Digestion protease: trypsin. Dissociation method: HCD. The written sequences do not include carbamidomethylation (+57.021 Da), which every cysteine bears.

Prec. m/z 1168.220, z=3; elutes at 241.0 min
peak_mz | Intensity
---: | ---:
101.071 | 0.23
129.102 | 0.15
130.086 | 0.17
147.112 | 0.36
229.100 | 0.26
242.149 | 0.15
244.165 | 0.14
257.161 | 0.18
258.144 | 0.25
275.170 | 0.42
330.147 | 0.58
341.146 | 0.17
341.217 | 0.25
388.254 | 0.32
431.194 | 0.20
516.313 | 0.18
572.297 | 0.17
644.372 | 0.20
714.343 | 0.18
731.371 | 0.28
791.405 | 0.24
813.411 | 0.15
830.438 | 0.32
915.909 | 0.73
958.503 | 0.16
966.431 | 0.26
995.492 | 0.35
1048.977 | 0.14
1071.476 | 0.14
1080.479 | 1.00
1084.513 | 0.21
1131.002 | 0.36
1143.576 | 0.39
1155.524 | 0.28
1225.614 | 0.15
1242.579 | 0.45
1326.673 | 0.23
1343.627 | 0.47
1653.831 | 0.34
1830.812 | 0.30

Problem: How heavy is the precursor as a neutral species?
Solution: Take the m/z, subtract 1.00728, multiply what remains by 3, and you get 3501.638 Da.

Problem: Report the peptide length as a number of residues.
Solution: Its length is 31 residues.

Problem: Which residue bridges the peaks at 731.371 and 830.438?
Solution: The difference is 99.067, which corresponds to valine (V), residue mass 99.068.

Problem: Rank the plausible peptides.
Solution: VLQFNEVGANAVTPMTPENFTSCGFM[Oxidation]QQIQK, 99%

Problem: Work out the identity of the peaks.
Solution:
1080.479  y18++
915.909  y15++
330.147  TPM internal
275.170  y2
1143.576  b11
147.112  y1
1131.002  y19++
995.492  y8
830.438  b7
388.254  y3
1830.812  y15
1155.524  y9
731.371  b6
229.100  PM internal
966.431  y16++
258.144  y2-NH3
341.217  b3
791.405  y6
101.071  Imm-Q
1326.673  b13-NH3
431.194  TPMT internal
644.372  y5
516.313  y4
257.161  y2-H2O
714.343  b6-NH3
130.086  y1-NH3
341.146  PEN internal
958.503  b9
1225.614  b12-NH3
813.411  b7-NH3
129.102  y1-H2O
242.149  LQ internal
1071.476  y18-H2O++